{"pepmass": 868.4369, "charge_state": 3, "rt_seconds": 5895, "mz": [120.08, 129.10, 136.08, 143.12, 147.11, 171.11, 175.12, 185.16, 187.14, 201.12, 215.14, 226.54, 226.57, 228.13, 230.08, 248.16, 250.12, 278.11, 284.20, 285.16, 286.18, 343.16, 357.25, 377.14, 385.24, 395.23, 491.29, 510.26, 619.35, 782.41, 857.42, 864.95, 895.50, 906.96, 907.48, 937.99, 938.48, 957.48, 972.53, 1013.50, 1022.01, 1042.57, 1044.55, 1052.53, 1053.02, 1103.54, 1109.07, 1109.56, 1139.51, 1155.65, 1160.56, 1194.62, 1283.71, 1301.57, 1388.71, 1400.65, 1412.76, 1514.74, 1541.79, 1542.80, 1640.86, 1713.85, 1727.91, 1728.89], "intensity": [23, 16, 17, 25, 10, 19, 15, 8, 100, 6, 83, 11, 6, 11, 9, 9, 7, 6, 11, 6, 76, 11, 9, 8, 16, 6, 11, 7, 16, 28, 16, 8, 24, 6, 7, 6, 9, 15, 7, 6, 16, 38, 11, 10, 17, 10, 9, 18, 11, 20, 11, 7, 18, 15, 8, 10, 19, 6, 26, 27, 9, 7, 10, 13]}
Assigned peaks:
147.11  y1+ +K
248.16  y2+ +T
395.23  y3+ +F
510.26  y4+ +D
1301.57  y11+
1400.65  y12+ +V
1713.85  y15+ +SLL
857.42  y15++
906.96  y16++ +V
957.48  y17++ +T
1022.01  y18++ +E
1103.54  y19++ +Y
1160.56  y20++ +N
171.11  b2+ +LG
284.20  b3+ +I
129.10  y1-H2O+
1013.50  y18-NH3++
1542.80  b15-H2O+
907.48  b17-H2O++
143.12  a2+
285.16  int. GIN
120.08  imm. F
136.08  imm. Y
Proposed peptide: LGINYETVSLLVGNSRDFDDFTK
Estimated confidence: near certain
Theoretical neutral mass: 2602.2915 Da
Matched intensity: 29%
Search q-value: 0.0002
Protein match: Outer membrane protein beta-barrel domain-containing protein (Ferpe_1816, H9UEC4)
Taxon: Fervidobacterium pennivorans
Observed mass: 2602.289 Da
Probably mixed in: TLAVINDFSVEEQLFLYQSTKR (3+, m/z 867.79): y1+ 175.12, b2+ 215.14, b3+ 286.18, b4+ 385.24, y4+ 491.29, y5+ 619.35, y6+ 782.41, y7+ 895.50, y8+ 1042.57, y9+ 1155.65, y10+ 1283.71, y11+ 1412.76, y12+ 1541.79, y13+ 1640.86

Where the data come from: Organism: Fervidobacterium pennivorans DSM 9078. Recorded for this sample: strain: DSM 9078; genome: CP003260. Proteins were proteolysed with trypsin. Measurements were performed with Orbitrap Exploris 480 as the instrument.